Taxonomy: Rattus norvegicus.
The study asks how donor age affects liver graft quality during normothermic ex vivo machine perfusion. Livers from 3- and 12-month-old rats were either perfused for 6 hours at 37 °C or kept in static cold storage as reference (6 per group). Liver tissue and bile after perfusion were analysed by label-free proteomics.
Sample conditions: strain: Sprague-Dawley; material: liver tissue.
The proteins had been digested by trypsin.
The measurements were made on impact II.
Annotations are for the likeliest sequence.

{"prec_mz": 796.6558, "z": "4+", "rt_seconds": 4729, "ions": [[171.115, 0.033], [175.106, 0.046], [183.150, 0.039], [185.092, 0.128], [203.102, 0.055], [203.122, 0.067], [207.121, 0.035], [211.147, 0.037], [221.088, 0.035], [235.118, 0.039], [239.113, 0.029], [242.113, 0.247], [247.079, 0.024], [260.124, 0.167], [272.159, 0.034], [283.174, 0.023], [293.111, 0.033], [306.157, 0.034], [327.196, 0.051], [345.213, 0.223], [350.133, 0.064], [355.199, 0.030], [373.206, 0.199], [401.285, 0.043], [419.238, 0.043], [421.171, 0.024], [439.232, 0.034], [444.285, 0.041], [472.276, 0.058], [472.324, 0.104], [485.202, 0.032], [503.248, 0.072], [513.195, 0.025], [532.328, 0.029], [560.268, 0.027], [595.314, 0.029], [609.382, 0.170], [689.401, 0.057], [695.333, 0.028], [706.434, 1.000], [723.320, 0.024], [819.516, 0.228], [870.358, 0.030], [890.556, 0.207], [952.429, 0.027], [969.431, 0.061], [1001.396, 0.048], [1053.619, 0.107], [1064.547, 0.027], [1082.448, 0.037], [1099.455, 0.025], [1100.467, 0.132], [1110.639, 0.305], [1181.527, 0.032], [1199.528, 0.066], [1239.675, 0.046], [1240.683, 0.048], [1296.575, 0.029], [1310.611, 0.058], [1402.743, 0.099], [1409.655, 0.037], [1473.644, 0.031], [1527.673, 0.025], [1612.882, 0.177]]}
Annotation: y3 = 401.285, y4 = 472.324, y5 = 609.382, y6 = 706.434, y7 = 819.516, y8 = 890.556, y9 = 1053.619, y10 = 1110.639, y11 = 1239.675, y12 = 1402.743, y14 = 1612.882, b2 = 203.102, b3 = 260.124, b4 = 373.206, b5 = 472.276, y6-NH3 = 689.401, b2-H2O = 185.092, b3-H2O = 242.113, b4-H2O = 355.199, a2 = 175.106, a4 = 345.213, internal-PH = 235.118, internal-TH = 239.113, internal-TGI = 272.159, internal-YE = 293.111, internal-PHA = 306.157, internal-YEG = 350.133, internal-ALPH = 419.238, internal-EGYA = 421.171, internal-VTHT = 439.232, internal-PIYE = 503.248, internal-YEGY = 513.195, internal-PIYEG = 560.268, y11 isotope = 1240.683
Interpretation: TTGIVMDSGDGVTHTVPIYEGYALPHAILR [confident, 99%]
Formula: C142H223N37O44S | Mass error: -4.1 ppm | Intensity explained: 78% | Backbone bonds with an ion: 15 of 29 | Precursor neutral mass: 3182.594 Da